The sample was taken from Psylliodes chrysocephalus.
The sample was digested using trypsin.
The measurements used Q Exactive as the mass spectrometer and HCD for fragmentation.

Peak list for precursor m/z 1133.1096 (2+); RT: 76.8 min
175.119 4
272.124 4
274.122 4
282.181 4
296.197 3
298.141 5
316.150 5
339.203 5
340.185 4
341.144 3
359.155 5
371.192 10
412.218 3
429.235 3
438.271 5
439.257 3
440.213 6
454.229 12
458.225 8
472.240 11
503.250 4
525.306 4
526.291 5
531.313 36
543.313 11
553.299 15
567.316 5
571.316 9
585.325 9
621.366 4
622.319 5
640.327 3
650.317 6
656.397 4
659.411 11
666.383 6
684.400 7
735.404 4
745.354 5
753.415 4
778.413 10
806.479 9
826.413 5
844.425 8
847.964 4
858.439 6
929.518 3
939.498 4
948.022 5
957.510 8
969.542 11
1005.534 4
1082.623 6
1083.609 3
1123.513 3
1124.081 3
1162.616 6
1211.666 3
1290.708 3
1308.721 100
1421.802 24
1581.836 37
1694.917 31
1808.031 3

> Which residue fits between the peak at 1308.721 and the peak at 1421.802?
Spacing 113.081 -> leucine or isoleucine (L/I), residue mass 113.084.

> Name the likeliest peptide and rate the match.
VGVDSILC(cam)LPELYFKPSTVK (confidence 99%)

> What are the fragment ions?
531.313 -> y5; 659.411 -> y6 +K; 806.479 -> y7 +F; 969.542 -> y8 +Y; 1082.623 -> y9 +L; 1211.666 -> y10 +E; 1308.721 -> y11 +P; 1421.802 -> y12 +L; 1581.836 -> y13 +C(cam); 1694.917 -> y14 +L; 847.964 -> y14(2+); 948.022 -> y16(2+) +SI; 1005.534 -> y17(2+) +D; 371.192 -> b4; 458.225 -> b5 +S; 571.316 -> b6 +I; 684.400 -> b7 +L; 844.425 -> b8 +C(cam); 957.510 -> b9 +L; 1290.708 -> y11-H2O; 440.213 -> b5-H2O; 553.299 -> b6-H2O; 666.383 -> b7-H2O; 826.413 -> b8-H2O; 939.498 -> b9-H2O; 543.313 -> a6; 656.397 -> a7; 929.518 -> a9; 272.124 -> GVD internal; 274.122 -> LC(cam) internal; 298.141 -> DSI-H2O internal; 316.150 -> DSI internal; 340.185 -> LPE internal; 359.155 -> GVDS internal; 429.235 -> DSIL internal; 503.250 -> PELY internal; 650.317 -> PELYF internal; 778.413 -> PELYFK internal

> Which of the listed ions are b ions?
b4, b5, b6, b7, b8 and b9.

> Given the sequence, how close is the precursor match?
Expected m/z 1133.1136; deviation -3.5 ppm.